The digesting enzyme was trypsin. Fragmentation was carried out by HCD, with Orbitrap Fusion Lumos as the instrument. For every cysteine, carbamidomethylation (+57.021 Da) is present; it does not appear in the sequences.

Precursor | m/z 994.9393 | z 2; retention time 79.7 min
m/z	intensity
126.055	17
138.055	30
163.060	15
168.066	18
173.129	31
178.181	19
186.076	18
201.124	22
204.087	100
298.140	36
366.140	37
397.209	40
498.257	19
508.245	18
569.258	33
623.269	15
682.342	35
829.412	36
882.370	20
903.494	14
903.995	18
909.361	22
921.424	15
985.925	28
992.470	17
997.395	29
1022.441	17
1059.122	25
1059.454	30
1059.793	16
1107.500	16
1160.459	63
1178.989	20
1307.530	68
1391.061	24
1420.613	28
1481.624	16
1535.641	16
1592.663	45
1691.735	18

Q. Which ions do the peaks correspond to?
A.
508.25: y4
623.27: y5
882.37: y7
997.40: y8
1160.46: y9
1307.53: y10
1420.61: y11
1535.64: y12
1592.66: y13
1691.74: y14
298.14: b3
397.21: b4
569.26: b6
682.34: b7
829.41: b8
992.47: b9
1107.50: b10
1481.62: b13
985.93: prec-H2O++

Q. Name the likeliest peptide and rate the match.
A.
1) PAEVGDLFYDCVDTEMK [very strong]

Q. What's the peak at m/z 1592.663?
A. At m/z 1592.663 the ion is y13, which denotes the last 13 residues (GDLFYDCVDTEMK), charge 1+.

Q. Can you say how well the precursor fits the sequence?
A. A theoretical m/z of 994.9344 puts the error at +4.9 ppm.